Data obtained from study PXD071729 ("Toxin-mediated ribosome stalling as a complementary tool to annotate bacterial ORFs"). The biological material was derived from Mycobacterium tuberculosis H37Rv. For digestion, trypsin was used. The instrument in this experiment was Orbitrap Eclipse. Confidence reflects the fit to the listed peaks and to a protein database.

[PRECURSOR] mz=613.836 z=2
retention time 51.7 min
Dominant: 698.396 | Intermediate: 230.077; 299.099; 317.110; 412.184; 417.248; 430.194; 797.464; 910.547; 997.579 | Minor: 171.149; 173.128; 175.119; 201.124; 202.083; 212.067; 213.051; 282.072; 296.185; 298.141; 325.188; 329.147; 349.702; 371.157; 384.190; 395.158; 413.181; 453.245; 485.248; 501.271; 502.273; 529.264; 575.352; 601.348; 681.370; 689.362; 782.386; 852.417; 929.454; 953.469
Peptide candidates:
  VVVFAGDHGVAR (prob. 90%)
PTMs: none
Molecular formula: C55H87N17O15
Theoretical neutral mass: 1225.6568 Da
Explained intensity: 3%
Bond coverage: 3 of 11
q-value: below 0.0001
Protein: Nicotinate-nucleotide--dimethylbenzimidazole phosphoribosyltransferase (cobT, P9WP85)
Residues whose order the peaks leave open: A5-A11
Peaks accounted for: a(2) at 171.15 | y(1) at 175.12 | y(8) at 782.39 | y(9) at 929.45
Probably mixed in: NDSLVPVQQAR (2+, m/z 613.83): b(2) at 230.08 | b(3) at 317.11 | b(4) at 430.19 | y(4) at 502.27 | b(5) at 529.26 | y(6) at 698.40 | y(7) at 797.46 | y(8) at 910.55 | y(9) at 997.58